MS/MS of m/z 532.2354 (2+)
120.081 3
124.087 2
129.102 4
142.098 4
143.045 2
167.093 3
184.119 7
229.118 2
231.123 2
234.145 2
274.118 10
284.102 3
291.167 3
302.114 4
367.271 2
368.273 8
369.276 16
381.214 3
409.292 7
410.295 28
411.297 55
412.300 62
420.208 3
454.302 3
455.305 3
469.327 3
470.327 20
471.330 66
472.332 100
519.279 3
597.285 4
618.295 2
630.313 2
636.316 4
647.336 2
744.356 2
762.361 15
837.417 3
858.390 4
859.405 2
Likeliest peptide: DWDQVEGSK
P(correct): 90%
Modified residues: none | Calculated monoisotopic mass: 1062.4618 Da | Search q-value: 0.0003 | Species: Mus musculus | Measured neutral mass: 1062.456 Da
Marked peaks: y1-H2O (129.102), y2 (234.145), a2 (274.118), b2-H2O (284.102), y3 (291.167), b2 (302.114), y4 (420.208), y5 (519.279), y6-NH3 (630.313), y6 (647.336), y7-H2O (744.356), y7 (762.361)

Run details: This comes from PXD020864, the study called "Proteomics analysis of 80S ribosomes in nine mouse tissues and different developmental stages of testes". The biological source of the sample is Mus musculus. Sample details: material: testis; time: adult; extract: 80S ribosome (monosome) proteins. Digest: trypsin. Instrument and fragmentation method: Orbitrap Fusion Lumos, HCD.